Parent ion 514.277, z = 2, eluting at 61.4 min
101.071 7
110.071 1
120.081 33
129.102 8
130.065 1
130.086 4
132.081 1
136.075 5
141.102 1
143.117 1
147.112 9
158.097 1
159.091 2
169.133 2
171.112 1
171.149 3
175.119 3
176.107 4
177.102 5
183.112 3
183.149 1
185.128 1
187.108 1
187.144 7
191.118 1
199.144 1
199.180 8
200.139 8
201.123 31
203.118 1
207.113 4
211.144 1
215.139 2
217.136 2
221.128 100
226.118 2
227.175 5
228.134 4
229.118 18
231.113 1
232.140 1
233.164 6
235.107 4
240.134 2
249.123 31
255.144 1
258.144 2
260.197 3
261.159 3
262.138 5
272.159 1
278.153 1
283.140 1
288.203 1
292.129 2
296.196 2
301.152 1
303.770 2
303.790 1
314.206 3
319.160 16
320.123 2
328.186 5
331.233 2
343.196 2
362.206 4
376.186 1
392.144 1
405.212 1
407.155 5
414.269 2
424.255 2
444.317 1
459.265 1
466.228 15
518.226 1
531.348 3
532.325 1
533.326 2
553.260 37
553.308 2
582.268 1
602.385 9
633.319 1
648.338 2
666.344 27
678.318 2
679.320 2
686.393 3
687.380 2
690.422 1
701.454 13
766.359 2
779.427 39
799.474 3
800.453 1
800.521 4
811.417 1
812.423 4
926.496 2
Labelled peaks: y1 +K at 147.112 | y2 +D at 262.138 | y3 +G at 319.160 | y4 +F at 466.228 | y5 +S at 553.260 | y6 +I at 666.344 | y7 +L at 779.427 | y8 +F at 926.496 | b2 +TF at 249.123 | b3 +L at 362.206 | y1-H2O at 129.102 | y1-NH3 at 130.086 | y3-H2O at 301.152 | y6-H2O at 648.338 | b2-H2O at 231.113 | a2 at 221.128 | internal-IS-H2O at 183.112 | internal-LI-CO at 199.180 | internal-IS at 201.123 | internal-SF-CO at 207.113 | internal-LI at 227.175 | internal-FL-CO at 233.164 | internal-SF at 235.107 | internal-FL at 261.159 | internal-SFG at 292.129 | internal-LIS-H2O at 296.196 | internal-LIS at 314.206 | internal-FGD at 320.123 | internal-ISFG at 405.212 | internal-SFGD at 407.155 | F immonium at 120.081
Leading candidate: TFLISFGDK, probability 99%
Molecular formula: C49H74N10O14 | Calculated monoisotopic mass: 1026.5386 Da | Intensity explained: 69% | Protein match: ATP synthase subunit gamma (LOC116297776, A0A6P8IB12) | Residues: 125-133 | Observed mass: 1026.539 Da | Order taken from the database: none

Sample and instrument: Derived from Actinia fragacea. Experimental condition: material: nematocysts; extract: SDT buffer protein extract, trypsin digest. Proteolysis was carried out with trypsin. The instrument in this experiment was Q Exactive HF.